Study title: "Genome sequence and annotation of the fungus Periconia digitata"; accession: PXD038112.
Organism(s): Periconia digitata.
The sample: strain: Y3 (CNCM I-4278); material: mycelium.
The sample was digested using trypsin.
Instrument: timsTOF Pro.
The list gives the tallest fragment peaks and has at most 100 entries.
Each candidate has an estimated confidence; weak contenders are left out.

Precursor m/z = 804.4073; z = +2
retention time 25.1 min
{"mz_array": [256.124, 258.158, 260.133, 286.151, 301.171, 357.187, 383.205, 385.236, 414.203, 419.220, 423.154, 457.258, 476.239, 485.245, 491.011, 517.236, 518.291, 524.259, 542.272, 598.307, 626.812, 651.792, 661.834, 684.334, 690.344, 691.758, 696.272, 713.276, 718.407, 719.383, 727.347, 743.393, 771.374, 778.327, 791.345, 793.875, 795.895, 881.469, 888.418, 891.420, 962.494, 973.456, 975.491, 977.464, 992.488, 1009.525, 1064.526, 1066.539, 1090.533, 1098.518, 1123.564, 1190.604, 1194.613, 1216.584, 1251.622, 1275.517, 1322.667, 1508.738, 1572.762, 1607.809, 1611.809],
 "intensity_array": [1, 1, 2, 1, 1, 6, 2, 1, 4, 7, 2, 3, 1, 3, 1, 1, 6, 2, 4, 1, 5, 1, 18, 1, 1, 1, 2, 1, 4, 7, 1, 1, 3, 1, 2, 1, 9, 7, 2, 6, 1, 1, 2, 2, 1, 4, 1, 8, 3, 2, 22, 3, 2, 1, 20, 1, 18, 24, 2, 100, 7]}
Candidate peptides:
1) VWAGAGGQYSIVASNK [high]
PTMs: none | Chemical formula: C72H110N20O22 | Backbone bonds with an ion: 12 of 15 | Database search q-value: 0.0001 | Protein match: RCC1-like domain-containing protein (PDIGIT_LOCUS13527, A0A9W4UQA8) | Observed mass: 1606.800 Da
What each peak is:
| m/z | ion |
|---|---|
| 419.220 | y4+ |
| 518.291 | y5+ |
| 718.407 | y7+ |
| 881.469 | y8+ |
| 1009.525 | y9+ |
| 1066.539 | y10+ |
| 1123.564 | y11+ |
| 1194.613 | y12+ |
| 1251.622 | y13+ |
| 1322.667 | y14+ |
| 661.834 | y14++ |
| 1508.738 | y15+ |
| 286.151 | b2+ |
| 357.187 | b3+ |
| 414.203 | b4+ |
| 485.245 | b5+ |
| 542.272 | b6+ |
| 727.347 | b8+ |
| 977.464 | b10+ |
| 1090.533 | b11+ |
| 992.488 | y9-NH3+ |
| 524.259 | b6-H2O+ |
| 258.158 | a2+ |
| 795.895 | p-NH3++ |
| 1607.809 | p+ |